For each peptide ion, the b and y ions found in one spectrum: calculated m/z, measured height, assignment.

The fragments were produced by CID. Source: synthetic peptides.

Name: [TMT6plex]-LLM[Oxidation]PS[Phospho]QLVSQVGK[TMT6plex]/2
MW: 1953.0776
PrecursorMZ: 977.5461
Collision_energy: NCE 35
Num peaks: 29
343.25 29 b1
376.28 52 y1
433.30 19 y2
456.34 50 b2
532.37 14 y3
544.34 2 y8(2+)
603.37 100 b3
627.84 5 y9(2+)
660.42 21 y4
676.36 7 y10(2+)
700.43 10 b4
747.46 60 y5
749.88 10 y11(2+)
806.42 14 y12(2+)
846.52 31 y6
867.42 7 b5
959.61 88 y7
995.48 2 b6
1087.67 31 y8
1108.57 10 b7
1207.64 17 b8
1254.67 62 y9
1294.67 2 b9
1351.72 67 y10
1422.73 5 b10
1498.75 7 y11
1521.79 10 b11
1578.82 5 b12
1611.84 7 y12

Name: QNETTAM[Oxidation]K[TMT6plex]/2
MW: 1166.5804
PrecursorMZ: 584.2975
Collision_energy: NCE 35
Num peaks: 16
243.11 2 b2
348.20 5 y4(2+)
372.15 10 b3
376.28 70 y1
398.73 20 y5(2+)
463.25 5 y6(2+)
473.20 5 b4
520.27 8 y7(2+)
523.31 100 y2
574.25 7 b5
594.35 57 y3
645.28 10 b6
695.40 30 y4
792.32 8 b7
796.44 35 y5
925.49 8 y6

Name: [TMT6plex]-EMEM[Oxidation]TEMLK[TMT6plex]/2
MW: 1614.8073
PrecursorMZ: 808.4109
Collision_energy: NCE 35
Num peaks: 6
359.21 33 b1
376.28 100 y1
490.25 33 b2
619.30 67 b3
620.40 67 y3
766.33 67 b4

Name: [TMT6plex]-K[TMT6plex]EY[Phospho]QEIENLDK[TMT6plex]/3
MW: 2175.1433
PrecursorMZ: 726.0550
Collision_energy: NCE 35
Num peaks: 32
294.22 3 b1(2+)
358.74 12 b2(2+)
376.28 69 y1
480.25 9 b3(2+)
480.78 2 y6(2+)
491.30 42 y2
544.28 11 b4(2+)
545.30 12 y7(2+)
587.43 7 b1
604.39 27 y3
608.80 81 b5(2+)
609.33 42 y8(2+)
665.35 100 b6(2+)
716.47 13 b2
718.43 35 y4
729.87 7 b7(2+)
730.85 5 y9(2+)
786.89 75 b8(2+)
795.37 2 y10(2+)
843.43 54 b9(2+)
847.47 45 y5
900.94 92 b10(2+)
959.50 4 b3
960.56 27 y6
1087.56 4 b4
1089.60 3 y7
1216.60 2 b5
1217.66 3 y8
1329.69 2 b6
1458.73 1 b7
1460.69 3 y9
1572.77 2 b8

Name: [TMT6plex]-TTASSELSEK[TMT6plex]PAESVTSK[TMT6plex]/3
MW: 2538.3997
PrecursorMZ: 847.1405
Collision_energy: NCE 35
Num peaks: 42
331.22 5 b1
332.22 1 y4(2+)
375.73 2 y5(2+)
376.28 14 y1
432.27 6 b2
463.31 14 y2
475.77 3 y7(2+)
503.30 9 b3
524.30 1 y8(2+)
564.36 25 y3
590.33 8 b4
663.42 12 y4
677.37 6 b5
702.93 49 y9(2+)
746.92 96 b10(2+)
750.46 36 y5
767.45 8 y10(2+)
795.44 16 b11(2+)
806.41 24 b6
810.96 36 y11(2+)
830.96 24 b12(2+)
867.51 30 y12(2+)
879.50 11 y6
895.48 50 b13(2+)
919.49 16 b7
932.03 9 y13(2+)
939.00 17 b14(2+)
950.54 8 y7
975.54 18 y14(2+)
988.53 25 b15(2+)
1006.53 10 b8
1019.06 25 y15(2+)
1039.06 7 b16(2+)
1047.59 100 y8
1054.58 19 y16(2+)
1082.57 3 b17(2+)
1105.10 38 y17(2+)
1135.57 31 b9
1404.85 3 y9
1492.83 6 b10
1533.89 1 y10
1620.92 2 y11

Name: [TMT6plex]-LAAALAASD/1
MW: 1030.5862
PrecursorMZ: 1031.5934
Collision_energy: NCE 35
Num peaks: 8
343.25 4 b1
414.29 12 b2
485.33 26 b3
556.37 42 b4
669.45 45 b5
740.49 100 b6
811.52 91 b7
898.56 45 b8

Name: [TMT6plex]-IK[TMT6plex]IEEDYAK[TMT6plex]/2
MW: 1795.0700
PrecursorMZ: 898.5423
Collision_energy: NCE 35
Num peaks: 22
343.25 4 b1
376.28 25 y1
447.31 7 y2
471.82 1 b4(2+)
536.34 2 b5(2+)
593.86 10 b6(2+)
610.38 93 y3
675.39 5 b7(2+)
700.51 17 b2
710.91 8 b8(2+)
725.40 15 y4
727.42 17 y8(2+)
813.60 14 b3
854.45 27 y5
942.64 11 b4
983.49 13 y6
1071.68 20 b5
1096.57 13 y7
1186.71 100 b6
1349.77 9 b7
1420.81 19 b8
1453.83 8 y8

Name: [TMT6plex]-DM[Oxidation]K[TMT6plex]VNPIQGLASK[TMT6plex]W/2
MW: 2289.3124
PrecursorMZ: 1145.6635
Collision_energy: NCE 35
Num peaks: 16
649.39 18 y3
720.42 27 y4
785.96 18 b10(2+)
833.51 9 y5
890.53 55 y6
948.56 18 b4
973.57 100 y13(2+)
1018.59 27 y7
1043.62 64 b13(2+)
1062.60 27 b5
1228.73 55 y9
1272.74 9 b7
1342.77 45 y10
1400.80 18 b8
1441.84 9 y11
1570.90 9 b10

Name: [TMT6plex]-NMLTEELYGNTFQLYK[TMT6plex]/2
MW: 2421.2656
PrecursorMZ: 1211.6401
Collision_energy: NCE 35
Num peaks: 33
344.21 2 b1
376.28 31 y1
475.25 24 b2
539.34 41 y2
588.34 38 b3
600.33 2 y8(2+)
652.42 38 y3
681.87 1 y9(2+)
689.39 23 b4
738.41 6 y10(2+)
780.48 20 y4
802.93 5 y11(2+)
818.43 51 b5
927.55 24 y5
947.47 100 b6
1028.60 38 y6
1040.04 2 y15(2+)
1060.55 99 b7
1142.64 32 y7
1199.66 51 y8
1223.62 17 b8
1280.64 19 b9
1362.73 76 y9
1394.68 32 b10
1475.81 44 y10
1495.73 13 b11
1604.85 22 y11
1642.80 4 b12
1733.89 26 y12
1770.86 8 b13
1834.94 40 y13
1883.94 16 b14
1948.03 22 y14

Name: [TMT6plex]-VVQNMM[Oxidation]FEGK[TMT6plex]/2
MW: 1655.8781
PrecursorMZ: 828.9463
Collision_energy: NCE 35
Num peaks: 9
329.24 67 b1
428.31 33 b2
433.30 100 y2
556.37 33 b3
670.41 33 b4
709.41 33 y4
801.45 33 b5
1224.60 33 b8
1328.65 33 y9

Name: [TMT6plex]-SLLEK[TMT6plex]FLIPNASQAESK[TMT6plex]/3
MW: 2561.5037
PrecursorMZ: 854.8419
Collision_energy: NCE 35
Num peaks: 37
317.20 1 b1
376.28 3 y1
430.29 1 b2
463.31 10 y2
515.34 6 b5(2+)
543.37 2 b3
580.81 15 y9(2+)
588.87 22 b6(2+)
592.35 7 y3
637.35 3 y10(2+)
645.42 59 b7(2+)
663.39 11 y4
672.41 4 b4
701.96 100 b8(2+)
750.48 2 b9(2+)
791.45 4 y5
807.51 6 b10(2+)
843.02 5 b11(2+)
878.48 9 y6
886.54 3 b12(2+)
946.06 4 y13(2+)
949.52 5 y7
950.57 4 b13(2+)
986.09 7 b14(2+)
1010.58 2 y14(2+)
1029.67 1 b5
1050.61 7 b15(2+)
1063.56 2 y8
1067.12 3 y15(2+)
1094.12 2 b16(2+)
1123.66 2 y16(2+)
1160.61 65 y9
1176.74 1 b6
1273.69 7 y10
1289.82 6 b7
1386.78 2 y11
1402.91 17 b8